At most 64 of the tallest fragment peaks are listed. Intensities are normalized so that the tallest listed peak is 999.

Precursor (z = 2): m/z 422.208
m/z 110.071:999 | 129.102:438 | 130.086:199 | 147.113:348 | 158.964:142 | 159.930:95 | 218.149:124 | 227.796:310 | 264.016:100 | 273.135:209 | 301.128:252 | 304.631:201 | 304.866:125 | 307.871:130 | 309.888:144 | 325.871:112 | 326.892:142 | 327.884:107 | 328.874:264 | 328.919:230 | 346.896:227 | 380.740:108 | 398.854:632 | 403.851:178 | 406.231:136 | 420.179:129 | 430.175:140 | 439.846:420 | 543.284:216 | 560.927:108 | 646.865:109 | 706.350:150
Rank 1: HYHTSAK [99%]
Mods: none; Matched intensity: 47%; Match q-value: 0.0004; Precursor neutral mass: 842.401 Da; Stretches of unproven order: T4-S5
Ions assigned:
m/z 110.071: immonium H
m/z 129.102: y1-H2O
m/z 130.086: y1-NH3
m/z 147.113: y1
m/z 218.149: y2
m/z 273.135: a2
m/z 301.128: b2
m/z 304.631: b5-H2O++
m/z 406.231: y4
m/z 420.179: b3-H2O
m/z 543.284: y5
m/z 706.350: y6

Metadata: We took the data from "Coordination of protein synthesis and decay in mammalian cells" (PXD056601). Sample origin: Mus musculus. Enzymatic digestion was performed using trypsin. Fragmentation was carried out by HCD, with Orbitrap Exploris 480 as the instrument.